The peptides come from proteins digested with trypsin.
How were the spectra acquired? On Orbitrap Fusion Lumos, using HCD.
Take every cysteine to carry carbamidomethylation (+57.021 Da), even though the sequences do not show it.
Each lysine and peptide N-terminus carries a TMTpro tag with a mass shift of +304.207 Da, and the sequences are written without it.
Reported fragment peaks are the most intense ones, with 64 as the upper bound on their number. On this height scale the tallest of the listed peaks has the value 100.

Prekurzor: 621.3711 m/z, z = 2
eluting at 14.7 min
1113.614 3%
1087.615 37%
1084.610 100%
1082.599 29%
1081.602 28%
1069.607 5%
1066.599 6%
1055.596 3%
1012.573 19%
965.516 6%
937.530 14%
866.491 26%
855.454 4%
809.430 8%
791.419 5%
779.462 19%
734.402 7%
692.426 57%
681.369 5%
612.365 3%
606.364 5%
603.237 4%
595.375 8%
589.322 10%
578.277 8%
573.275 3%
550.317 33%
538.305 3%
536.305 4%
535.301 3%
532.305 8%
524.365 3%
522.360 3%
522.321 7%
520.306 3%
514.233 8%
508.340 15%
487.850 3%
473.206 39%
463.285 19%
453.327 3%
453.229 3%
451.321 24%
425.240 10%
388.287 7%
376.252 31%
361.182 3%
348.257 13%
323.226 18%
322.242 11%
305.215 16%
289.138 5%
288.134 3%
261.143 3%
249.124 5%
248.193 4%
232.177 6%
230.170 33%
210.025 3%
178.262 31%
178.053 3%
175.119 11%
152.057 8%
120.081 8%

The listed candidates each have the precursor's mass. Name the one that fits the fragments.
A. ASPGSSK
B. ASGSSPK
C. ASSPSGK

C, namely ASSPSGK. Matched b and y ions by option: 6 for A, 7 for B and 11 for C.

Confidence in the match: 0.99
Marked peaks: 305.22 is intact tag | 348.26 is a1 | 376.25 is b1 | 425.24 is y6-NH3²⁺ | 451.32 is y1 | 463.29 is b2 | 508.34 is y2 | 522.32 is a3 | 532.31 is b3-H2O | 550.32 is b3 | 595.38 is y3 | 612.37 is precursor-H2O²⁺ | 692.43 is y4 | 734.40 is b5 | 779.46 is y5 | 791.42 is b6 | 866.49 is y6